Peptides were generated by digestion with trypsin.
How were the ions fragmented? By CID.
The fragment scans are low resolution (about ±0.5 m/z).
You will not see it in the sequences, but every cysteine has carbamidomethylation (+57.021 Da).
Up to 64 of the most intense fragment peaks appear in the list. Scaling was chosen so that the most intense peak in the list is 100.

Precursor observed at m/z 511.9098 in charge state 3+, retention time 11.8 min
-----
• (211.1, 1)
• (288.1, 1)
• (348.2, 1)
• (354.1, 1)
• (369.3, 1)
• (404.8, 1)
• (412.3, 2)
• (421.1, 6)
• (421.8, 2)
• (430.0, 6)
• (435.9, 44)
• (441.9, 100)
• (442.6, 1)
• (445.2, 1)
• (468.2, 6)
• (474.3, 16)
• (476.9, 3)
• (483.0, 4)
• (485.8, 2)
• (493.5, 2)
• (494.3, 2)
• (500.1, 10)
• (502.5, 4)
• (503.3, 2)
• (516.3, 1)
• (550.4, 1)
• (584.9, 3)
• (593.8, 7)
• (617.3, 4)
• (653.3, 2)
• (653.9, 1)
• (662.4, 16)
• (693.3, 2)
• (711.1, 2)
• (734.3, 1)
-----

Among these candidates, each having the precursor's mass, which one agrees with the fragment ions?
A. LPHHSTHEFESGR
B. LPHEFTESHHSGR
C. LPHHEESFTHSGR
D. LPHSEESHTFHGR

Chosen: D (LPHSEESHTFHGR).

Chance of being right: 99%
Labelled peaks: 617.3 is y5, 421.1 is y7^2+, 593.8 is y10^2+, 662.4 is y11^2+, 441.9 is y11^3+, 474.3 is y12^3+, 693.3 is b6, 412.3 is y7-H2O^2+, 476.9 is y8-H2O^2+, 584.9 is y10-H2O^2+, 653.3 is y11-H2O^2+, 435.9 is y11-H2O^3+